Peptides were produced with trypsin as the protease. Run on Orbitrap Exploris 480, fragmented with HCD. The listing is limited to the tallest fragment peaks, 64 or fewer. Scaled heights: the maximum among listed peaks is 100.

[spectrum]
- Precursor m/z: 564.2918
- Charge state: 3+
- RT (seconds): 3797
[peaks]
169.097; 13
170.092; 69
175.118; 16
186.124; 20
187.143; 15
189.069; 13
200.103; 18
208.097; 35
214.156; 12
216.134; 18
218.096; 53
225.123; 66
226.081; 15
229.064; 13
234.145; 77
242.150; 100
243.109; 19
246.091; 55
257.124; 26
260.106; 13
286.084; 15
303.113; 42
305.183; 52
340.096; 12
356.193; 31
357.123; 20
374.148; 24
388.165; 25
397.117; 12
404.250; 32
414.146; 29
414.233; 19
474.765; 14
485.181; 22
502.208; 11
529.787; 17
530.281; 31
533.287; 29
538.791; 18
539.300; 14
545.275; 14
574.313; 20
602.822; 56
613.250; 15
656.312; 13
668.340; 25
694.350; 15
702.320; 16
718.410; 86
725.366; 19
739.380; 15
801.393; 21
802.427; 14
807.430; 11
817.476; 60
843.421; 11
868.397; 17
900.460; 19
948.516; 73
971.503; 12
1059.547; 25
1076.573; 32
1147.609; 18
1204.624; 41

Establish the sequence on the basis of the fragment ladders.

Given a precursor m/z of 564.2918 and a charge of 3+, the neutral mass equals 1689.854 Da.

y ladder, read from the C-terminal end, beginning with water plus a proton (19.018):
y2 234.145: +215.127 = a gap consistent with K + S
y3 305.183: +71.038 = A
y4 404.250: +99.067 = V
y5 533.287: +129.037 = E
y6 718.410: +185.123 = K(+57.02)
y7 817.476: +99.066 = V
y8 948.516: +131.040 = M
y9 1076.573: +128.057 = Q
y10 1147.609: +71.036 = A
y11 1204.624: +57.015 = G
Mass difference, last y ion to MH+: 486.24 = a gap, left open

With a proton (1.007) as the starting point, the b ladder from the N-terminus reads:
b2 242.150: +241.143 = a gap consistent with L/I + Q
b3 356.193: +114.043 = N

b 356.193 plus y 1204.624 differs from the neutral mass plus two protons by 131.05 = M

What the steps support is (241.143 Da)NMGAQMVK[+57.0215]EVA(215.127 Da); they leave the rest open.

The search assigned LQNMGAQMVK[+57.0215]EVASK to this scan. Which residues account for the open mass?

241.143 = LQ (calculated 241.143)
215.127 = SK (calculated 215.127)
Its calculated mass is 1689.854 Da, and the precursor gives 1689.854.

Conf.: probable
Assignments:
- y2, 234.15
- y3, 305.18
- y4, 404.25
- y5, 533.29
- y6, 718.41
- y7, 817.48
- y8, 948.52
- y8^2, 474.77
- y9, 1076.57
- y9^2, 538.79
- y10, 1147.61
- y10^2, 574.31
- y11, 1204.62
- y11^2, 602.82
- y12^2, 668.34
- y13^2, 725.37
- b2, 242.15
- b3, 356.19
- y2-H2O, 216.13
- y9-NH3, 1059.55
- y9-H2O^2, 529.79
- y9-NH3^2, 530.28
- b2-NH3, 225.12
- a2, 214.16
- MG internal, 189.07
- AQ internal, 200.10
- NM-CO internal, 218.10
- QN internal, 243.11
- NM internal, 246.09
- GAQ internal, 257.12
- QM internal, 260.11
- NMG internal, 303.11
- QNM internal, 374.15
- MGAQ internal, 388.17
- VK[+57.0215]E internal, 414.23
- MVK[+57.0215]E internal, 545.28